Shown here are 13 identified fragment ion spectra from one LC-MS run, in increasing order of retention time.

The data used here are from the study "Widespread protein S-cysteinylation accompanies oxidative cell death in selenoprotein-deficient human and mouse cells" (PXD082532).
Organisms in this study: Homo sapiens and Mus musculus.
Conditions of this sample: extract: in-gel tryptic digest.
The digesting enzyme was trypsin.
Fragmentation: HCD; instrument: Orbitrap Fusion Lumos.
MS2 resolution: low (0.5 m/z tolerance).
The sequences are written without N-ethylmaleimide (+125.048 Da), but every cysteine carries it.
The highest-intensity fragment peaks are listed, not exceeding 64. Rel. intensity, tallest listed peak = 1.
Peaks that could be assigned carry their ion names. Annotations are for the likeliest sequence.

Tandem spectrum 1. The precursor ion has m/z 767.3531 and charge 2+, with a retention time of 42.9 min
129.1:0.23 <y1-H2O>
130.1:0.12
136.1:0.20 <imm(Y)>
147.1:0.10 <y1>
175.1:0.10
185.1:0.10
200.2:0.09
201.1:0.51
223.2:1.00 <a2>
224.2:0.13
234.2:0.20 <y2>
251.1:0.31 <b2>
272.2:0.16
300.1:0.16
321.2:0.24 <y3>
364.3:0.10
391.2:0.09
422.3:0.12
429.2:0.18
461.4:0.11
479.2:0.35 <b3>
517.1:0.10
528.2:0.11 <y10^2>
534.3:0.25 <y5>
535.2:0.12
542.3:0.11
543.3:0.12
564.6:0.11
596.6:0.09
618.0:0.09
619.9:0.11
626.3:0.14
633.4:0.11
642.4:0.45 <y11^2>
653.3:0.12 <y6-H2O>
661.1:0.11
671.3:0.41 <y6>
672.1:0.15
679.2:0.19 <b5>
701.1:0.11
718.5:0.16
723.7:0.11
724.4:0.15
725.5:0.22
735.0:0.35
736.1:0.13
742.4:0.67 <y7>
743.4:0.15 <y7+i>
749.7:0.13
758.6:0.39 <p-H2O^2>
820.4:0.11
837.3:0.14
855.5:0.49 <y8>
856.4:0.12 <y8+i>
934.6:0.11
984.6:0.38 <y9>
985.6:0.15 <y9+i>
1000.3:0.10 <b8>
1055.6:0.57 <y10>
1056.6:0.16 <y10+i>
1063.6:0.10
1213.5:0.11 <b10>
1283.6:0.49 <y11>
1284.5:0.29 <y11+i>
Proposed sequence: SYCAEIAHNVSSK (confidence 0.99)
Bond coverage: 10 of 12
Precursor neutral mass: 1532.692 Da

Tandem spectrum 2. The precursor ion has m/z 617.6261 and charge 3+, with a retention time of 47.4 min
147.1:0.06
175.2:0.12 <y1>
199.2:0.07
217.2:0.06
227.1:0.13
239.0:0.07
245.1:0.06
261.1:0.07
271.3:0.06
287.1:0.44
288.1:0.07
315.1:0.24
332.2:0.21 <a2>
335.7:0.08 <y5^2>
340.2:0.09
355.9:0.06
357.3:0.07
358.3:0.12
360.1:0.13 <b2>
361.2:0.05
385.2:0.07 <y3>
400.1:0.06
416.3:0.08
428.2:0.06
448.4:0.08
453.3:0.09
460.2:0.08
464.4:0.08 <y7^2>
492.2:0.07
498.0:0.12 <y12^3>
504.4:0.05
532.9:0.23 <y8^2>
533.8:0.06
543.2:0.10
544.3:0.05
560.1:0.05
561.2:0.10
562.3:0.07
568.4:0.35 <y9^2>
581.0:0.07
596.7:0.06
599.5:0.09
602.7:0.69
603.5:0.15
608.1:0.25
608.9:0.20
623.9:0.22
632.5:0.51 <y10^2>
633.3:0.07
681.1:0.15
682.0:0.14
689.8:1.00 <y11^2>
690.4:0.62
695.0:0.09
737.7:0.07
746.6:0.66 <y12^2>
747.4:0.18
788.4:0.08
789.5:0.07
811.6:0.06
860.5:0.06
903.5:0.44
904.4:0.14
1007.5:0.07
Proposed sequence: CMIDQAHQEERPIR (confidence 0.99)
Bond coverage: 9 of 13
Precursor neutral mass: 1849.856 Da

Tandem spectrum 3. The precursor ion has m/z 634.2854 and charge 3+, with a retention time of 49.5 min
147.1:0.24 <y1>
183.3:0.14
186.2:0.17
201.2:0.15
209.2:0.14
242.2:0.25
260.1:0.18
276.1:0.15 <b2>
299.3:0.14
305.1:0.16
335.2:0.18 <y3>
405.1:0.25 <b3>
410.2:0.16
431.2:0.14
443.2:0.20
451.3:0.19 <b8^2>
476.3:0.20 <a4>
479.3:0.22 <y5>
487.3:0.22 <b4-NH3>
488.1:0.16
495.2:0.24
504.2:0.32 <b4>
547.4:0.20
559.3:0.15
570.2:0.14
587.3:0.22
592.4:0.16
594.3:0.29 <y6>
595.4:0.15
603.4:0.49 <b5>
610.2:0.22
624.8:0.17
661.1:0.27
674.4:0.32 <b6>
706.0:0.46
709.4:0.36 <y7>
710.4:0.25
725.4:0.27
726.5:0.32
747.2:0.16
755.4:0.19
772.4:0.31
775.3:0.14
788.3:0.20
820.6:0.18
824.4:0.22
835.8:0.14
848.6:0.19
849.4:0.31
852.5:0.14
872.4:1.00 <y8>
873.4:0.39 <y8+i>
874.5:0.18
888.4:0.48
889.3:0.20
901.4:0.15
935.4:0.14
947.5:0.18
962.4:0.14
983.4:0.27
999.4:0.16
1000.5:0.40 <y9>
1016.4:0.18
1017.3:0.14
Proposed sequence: M(+15.99)QEVVANLQYDDGSGMK (confidence 0.99)
Bond coverage: 12 of 16
Precursor neutral mass: 1899.834 Da

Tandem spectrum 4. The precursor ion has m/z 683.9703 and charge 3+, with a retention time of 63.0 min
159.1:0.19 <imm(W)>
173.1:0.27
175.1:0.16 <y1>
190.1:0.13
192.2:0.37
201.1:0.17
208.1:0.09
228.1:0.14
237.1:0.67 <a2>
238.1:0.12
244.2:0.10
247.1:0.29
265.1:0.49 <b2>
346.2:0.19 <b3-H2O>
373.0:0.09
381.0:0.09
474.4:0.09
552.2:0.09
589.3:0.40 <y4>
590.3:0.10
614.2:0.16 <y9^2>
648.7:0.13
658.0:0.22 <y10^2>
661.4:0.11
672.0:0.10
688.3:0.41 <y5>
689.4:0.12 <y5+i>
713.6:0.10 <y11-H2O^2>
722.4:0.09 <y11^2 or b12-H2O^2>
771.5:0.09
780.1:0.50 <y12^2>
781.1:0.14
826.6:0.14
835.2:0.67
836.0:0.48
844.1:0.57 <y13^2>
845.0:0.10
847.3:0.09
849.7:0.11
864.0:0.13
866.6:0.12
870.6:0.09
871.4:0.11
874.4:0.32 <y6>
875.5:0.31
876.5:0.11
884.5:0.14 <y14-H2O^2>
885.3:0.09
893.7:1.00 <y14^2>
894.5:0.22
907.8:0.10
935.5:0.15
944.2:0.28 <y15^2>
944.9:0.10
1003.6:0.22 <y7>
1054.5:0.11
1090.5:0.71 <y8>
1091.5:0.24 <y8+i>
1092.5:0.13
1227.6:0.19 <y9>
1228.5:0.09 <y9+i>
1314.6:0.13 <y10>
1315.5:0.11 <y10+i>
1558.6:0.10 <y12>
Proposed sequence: YTVQDESHSEWVSCVR (confidence 0.99)
Bond coverage: 12 of 15
From protein: Small ribosomal subunit protein RACK1 (RACK1, P63244)
Protein's organism: Homo sapiens
Precursor neutral mass: 2048.889 Da

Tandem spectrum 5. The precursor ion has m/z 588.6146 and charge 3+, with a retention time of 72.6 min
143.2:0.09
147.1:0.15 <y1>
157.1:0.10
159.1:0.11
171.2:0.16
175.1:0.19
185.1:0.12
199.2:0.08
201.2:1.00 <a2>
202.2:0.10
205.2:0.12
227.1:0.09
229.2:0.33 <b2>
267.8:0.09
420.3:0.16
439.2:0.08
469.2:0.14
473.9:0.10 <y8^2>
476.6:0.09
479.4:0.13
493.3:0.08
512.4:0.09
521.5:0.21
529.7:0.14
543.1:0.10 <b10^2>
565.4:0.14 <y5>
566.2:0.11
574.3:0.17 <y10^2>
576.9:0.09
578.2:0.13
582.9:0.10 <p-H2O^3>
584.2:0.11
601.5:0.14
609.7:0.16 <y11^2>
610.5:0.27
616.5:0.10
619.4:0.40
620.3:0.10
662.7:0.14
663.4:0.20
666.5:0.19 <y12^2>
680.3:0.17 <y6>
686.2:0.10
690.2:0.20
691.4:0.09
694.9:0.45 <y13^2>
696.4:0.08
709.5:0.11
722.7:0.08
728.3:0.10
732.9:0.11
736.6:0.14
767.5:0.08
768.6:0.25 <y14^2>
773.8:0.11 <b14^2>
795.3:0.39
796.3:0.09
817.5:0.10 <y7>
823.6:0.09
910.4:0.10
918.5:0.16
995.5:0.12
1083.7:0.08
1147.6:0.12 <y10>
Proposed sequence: DLFGLASNEHDLSM(+15.99)AK (confidence 0.99)
Bond coverage: 11 of 15
From protein: DCC-interacting protein 13-beta (APPL2, Q8NEU8)
Protein's organism: Homo sapiens
Precursor neutral mass: 1762.822 Da

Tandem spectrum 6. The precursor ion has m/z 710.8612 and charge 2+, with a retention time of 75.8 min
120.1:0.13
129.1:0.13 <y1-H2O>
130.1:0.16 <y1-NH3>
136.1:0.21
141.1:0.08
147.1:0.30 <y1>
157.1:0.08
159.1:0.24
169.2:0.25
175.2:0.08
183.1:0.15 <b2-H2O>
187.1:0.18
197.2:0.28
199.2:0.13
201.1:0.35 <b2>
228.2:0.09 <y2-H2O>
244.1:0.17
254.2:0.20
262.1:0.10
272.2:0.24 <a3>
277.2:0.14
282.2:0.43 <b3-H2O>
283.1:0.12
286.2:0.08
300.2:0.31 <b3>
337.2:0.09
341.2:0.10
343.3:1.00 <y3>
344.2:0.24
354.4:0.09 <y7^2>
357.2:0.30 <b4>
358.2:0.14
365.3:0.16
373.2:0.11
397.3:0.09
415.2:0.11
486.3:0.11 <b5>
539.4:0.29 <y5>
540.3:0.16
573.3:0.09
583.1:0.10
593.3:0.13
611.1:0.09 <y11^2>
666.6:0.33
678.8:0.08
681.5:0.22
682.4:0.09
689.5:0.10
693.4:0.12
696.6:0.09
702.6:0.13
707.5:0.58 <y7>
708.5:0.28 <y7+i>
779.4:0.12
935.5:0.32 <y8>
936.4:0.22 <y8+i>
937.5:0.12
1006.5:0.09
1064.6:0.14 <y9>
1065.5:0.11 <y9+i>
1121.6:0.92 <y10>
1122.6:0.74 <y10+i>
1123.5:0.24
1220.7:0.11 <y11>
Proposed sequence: (+42.01)-ASVGECPAPVPVK (confidence 0.99)
Bond coverage: 8 of 12
From protein: ATP synthase F(0) complex subunit f, mitochondrial (ATP5MF, P56134)
Protein's organism: Homo sapiens
Precursor neutral mass: 1419.708 Da

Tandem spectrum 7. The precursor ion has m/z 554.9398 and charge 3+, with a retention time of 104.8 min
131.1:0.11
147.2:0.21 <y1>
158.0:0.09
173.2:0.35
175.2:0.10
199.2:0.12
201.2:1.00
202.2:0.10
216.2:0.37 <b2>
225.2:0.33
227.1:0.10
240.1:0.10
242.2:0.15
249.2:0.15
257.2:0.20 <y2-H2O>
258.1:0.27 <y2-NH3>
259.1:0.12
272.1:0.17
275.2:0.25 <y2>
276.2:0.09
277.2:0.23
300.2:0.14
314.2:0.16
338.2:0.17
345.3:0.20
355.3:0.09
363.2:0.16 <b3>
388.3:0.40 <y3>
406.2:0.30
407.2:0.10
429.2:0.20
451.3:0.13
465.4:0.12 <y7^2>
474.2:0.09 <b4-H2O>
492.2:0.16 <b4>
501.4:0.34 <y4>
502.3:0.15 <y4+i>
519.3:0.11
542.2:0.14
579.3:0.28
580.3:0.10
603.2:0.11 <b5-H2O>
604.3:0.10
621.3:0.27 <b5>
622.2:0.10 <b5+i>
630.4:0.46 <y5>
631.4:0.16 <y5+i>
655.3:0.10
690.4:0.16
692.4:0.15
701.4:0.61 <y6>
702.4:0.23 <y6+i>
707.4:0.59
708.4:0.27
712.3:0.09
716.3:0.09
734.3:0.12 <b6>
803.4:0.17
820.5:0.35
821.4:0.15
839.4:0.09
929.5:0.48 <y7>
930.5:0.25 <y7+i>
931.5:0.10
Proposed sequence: SQFEELCAELLQK (confidence 0.99)
Bond coverage: 11 of 12
Precursor neutral mass: 1661.798 Da

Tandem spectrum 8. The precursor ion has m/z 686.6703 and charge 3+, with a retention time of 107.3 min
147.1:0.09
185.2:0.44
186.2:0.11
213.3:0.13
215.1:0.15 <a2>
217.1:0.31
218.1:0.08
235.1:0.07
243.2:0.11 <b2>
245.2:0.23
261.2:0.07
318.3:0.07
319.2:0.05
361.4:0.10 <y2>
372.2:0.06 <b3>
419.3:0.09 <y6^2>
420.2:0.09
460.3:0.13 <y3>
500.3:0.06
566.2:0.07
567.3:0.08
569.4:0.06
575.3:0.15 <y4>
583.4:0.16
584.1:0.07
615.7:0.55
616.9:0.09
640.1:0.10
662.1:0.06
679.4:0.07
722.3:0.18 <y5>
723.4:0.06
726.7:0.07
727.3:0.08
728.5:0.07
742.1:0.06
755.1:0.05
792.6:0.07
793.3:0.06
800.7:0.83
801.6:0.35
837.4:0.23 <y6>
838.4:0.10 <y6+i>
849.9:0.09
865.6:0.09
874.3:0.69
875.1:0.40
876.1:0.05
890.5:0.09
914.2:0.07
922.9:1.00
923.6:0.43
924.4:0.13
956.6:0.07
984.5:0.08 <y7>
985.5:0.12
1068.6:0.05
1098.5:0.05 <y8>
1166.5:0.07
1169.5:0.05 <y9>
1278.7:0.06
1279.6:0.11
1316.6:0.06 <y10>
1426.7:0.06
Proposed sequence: LEELKEFANFDFDVWR (confidence 0.90)
Bond coverage: 11 of 15
Precursor neutral mass: 2056.989 Da

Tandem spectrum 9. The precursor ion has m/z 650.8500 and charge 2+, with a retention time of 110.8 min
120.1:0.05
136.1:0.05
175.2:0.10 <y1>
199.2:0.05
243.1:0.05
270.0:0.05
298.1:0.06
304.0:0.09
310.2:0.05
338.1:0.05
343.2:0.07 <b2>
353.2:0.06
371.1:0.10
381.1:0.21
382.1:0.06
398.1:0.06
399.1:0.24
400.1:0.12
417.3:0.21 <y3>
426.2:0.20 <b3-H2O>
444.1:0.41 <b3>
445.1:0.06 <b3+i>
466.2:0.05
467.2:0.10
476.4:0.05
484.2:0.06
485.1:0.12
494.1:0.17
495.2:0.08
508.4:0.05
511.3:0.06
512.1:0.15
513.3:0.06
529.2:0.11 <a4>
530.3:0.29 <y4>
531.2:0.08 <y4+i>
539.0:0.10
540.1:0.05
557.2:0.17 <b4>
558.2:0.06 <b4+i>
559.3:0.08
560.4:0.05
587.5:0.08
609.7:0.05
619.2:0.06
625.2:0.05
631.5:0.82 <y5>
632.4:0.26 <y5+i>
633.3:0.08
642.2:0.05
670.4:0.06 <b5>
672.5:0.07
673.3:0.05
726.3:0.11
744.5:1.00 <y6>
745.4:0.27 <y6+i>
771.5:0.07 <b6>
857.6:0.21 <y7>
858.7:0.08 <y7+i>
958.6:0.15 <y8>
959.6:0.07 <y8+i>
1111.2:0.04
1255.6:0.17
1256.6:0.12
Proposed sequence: CNTLITLIER (confidence 0.99)
Bond coverage: 7 of 9
Precursor neutral mass: 1299.685 Da

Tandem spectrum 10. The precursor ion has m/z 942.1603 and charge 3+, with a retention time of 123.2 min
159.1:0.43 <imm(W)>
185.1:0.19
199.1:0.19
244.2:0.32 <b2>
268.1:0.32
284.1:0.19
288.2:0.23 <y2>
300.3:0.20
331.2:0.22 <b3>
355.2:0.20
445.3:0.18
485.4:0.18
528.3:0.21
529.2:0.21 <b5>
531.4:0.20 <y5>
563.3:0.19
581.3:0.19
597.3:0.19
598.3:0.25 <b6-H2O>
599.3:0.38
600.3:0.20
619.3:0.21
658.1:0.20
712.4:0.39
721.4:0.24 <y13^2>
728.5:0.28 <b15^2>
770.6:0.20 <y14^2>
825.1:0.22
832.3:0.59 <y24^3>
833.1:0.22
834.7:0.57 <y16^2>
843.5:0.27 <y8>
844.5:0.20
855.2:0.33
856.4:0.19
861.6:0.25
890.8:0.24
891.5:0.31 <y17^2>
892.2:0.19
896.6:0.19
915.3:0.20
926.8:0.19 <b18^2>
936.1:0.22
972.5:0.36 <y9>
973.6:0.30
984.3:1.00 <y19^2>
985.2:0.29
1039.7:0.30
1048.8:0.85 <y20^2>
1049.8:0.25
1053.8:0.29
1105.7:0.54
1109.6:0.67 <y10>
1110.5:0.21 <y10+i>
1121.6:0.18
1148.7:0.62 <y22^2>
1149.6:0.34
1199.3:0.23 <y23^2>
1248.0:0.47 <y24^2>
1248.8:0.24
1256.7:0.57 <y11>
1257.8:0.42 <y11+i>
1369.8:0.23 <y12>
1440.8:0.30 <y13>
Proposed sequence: WGSPTSLEGELGAVAIFHEALQATALR (confidence 0.99)
Bond coverage: 17 of 26
From protein: Neurobeachin-like protein 2 (NBEAL2, Q6ZNJ1)
Protein's organism: Homo sapiens
Precursor neutral mass: 2823.459 Da

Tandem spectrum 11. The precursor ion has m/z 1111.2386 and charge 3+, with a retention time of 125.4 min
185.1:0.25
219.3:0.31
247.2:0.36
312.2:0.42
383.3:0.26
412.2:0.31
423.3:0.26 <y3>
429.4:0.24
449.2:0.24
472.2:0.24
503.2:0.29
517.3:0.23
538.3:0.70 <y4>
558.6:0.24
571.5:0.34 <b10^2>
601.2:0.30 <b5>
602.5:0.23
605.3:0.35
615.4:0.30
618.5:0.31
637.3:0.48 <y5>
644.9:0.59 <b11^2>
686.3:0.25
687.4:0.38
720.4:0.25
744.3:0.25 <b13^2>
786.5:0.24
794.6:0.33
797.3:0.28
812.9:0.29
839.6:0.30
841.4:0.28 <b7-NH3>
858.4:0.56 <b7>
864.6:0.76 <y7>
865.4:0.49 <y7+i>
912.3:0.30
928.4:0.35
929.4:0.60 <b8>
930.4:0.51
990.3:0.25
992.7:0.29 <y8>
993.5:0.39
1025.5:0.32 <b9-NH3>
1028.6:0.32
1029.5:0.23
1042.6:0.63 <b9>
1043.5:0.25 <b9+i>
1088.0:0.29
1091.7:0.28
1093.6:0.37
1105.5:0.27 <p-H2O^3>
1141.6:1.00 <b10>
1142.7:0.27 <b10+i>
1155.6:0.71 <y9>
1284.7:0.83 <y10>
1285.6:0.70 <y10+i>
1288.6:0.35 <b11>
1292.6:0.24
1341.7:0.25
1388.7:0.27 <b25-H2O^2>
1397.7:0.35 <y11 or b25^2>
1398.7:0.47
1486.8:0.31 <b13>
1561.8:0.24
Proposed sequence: NKNPFQEAIVFVVGGGNYIEYQNLVDYIK (confidence 0.99)
Bond coverage: 14 of 28
From protein: Sec1 family domain-containing protein 1 (SCFD1, Q8WVM8)
Protein's organism: Homo sapiens
Precursor neutral mass: 3330.694 Da

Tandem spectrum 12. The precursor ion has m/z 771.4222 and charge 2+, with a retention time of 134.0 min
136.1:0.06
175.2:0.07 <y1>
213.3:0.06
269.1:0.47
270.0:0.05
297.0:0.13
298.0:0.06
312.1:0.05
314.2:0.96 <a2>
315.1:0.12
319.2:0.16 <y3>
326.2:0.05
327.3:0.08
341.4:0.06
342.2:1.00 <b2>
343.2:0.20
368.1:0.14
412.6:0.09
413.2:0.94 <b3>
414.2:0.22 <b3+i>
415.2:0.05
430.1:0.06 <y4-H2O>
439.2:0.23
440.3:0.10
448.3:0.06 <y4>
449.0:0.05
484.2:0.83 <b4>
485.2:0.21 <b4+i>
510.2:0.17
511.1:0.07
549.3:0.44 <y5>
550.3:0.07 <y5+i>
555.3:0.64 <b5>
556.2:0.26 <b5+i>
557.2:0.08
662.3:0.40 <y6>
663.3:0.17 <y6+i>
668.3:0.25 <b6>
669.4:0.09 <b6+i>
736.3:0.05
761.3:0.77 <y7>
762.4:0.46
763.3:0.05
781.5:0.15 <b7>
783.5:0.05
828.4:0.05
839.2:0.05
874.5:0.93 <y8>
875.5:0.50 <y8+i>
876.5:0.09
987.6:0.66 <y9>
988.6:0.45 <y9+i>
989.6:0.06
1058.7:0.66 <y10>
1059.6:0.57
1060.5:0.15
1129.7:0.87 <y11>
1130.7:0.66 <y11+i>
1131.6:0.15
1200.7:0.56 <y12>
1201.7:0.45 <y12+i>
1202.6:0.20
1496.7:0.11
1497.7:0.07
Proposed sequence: CLAAALIVLTESGR (confidence 0.99)
Bond coverage: 11 of 13
Precursor neutral mass: 1540.830 Da

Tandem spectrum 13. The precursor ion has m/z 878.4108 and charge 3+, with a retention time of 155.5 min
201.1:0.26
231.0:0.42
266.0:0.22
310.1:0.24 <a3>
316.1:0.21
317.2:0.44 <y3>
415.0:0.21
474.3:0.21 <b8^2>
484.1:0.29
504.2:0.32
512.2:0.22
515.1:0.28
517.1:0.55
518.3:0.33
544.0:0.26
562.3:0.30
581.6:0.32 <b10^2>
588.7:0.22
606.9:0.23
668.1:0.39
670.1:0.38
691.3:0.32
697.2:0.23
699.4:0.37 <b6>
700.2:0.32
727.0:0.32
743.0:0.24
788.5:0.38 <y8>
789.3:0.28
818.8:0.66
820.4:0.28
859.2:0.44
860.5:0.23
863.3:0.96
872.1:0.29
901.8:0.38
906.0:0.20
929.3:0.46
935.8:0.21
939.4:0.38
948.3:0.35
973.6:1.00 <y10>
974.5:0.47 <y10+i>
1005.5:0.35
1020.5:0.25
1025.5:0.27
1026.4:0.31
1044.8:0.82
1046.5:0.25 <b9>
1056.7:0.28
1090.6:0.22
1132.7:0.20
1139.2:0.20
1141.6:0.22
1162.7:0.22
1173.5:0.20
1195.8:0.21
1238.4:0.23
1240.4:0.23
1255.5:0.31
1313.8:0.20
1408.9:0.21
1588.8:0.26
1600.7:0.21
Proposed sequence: AHEPTYFTVDCAEAGQGDVSIGIK (confidence 0.90)
Bond coverage: 7 of 23
From protein: Filamin-A (FLNA, P21333)
Protein's organism: Homo sapiens
Precursor neutral mass: 2632.211 Da